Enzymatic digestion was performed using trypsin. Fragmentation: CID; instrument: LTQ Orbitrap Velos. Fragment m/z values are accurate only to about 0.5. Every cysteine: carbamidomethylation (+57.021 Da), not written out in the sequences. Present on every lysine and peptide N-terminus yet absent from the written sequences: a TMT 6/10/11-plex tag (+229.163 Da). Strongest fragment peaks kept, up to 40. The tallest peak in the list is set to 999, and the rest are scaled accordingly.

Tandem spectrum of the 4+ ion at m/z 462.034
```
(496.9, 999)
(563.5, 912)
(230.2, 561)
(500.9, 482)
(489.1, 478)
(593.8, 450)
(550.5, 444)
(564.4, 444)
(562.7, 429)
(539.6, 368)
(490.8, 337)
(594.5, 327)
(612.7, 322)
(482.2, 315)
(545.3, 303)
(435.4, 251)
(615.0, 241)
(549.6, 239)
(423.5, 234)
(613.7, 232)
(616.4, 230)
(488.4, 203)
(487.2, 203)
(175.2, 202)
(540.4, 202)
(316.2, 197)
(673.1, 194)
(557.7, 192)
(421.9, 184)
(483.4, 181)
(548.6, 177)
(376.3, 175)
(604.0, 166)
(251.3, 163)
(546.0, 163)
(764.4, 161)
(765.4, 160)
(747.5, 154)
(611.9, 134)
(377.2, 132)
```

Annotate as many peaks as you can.
251.3 = b(2)++; 376.3 = y(1); 423.5 = y(5)++; 435.4 = b(6)++; 489.1 = y(6)++; 490.8 = b(11)+++; 500.9 = b(7)++; 545.3 = y(7)++; 550.5 = b(8)++; 593.8 = y(8)++; 616.4 = y(3)-NH3; 673.1 = y(10)++

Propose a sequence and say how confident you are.
RDGTPLMVITRK, 99%

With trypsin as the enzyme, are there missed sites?
Count: 2. Location: after R1 and R11.